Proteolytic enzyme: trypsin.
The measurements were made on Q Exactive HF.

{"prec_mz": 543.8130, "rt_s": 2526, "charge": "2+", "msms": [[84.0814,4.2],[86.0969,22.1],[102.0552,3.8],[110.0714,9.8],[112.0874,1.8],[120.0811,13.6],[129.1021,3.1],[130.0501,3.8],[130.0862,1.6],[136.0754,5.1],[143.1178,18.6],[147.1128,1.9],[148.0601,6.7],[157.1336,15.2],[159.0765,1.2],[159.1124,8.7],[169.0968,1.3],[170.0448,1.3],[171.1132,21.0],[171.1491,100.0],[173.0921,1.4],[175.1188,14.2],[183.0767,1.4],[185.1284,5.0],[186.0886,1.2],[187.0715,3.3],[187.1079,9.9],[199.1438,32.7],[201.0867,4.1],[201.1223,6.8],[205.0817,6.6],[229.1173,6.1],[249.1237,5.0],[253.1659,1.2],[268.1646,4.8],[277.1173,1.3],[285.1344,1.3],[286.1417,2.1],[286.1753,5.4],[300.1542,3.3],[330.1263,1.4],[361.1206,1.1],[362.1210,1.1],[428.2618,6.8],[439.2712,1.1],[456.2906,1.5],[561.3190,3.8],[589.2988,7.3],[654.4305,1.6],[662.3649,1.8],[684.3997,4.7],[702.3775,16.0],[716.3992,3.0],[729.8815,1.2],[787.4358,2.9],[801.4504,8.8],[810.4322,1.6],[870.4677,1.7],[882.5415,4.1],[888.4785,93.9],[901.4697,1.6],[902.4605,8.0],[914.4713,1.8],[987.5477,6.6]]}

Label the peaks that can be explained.
148.06 is y(1), 205.08 is y(2), 589.30 is y(5), 702.38 is y(6), 801.45 is y(7), 888.48 is y(8), 987.55 is y(9), 199.14 is b(2), 286.18 is b(3), 654.43 is b(6), 882.54 is b(8), 130.05 is y(1)-H2O, 187.07 is y(2)-H2O, 286.14 is y(5)-H2O²⁺, 870.47 is y(8)-H2O, 268.16 is b(3)-H2O, 171.15 is a(2), 159.11 is int. VS-CO, 169.10 is int. VS-H2O, 187.11 is int. VS, 201.12 is int. VE-CO, 229.12 is int. VE, 456.29 is int. SVLR, 86.10 is immonium L/I, 102.06 is immonium E, 112.09 is immonium R-NH3

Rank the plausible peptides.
{"VVSVLRVEGE": "confident, 99%"}

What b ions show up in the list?
b2, b3, b6 and b8.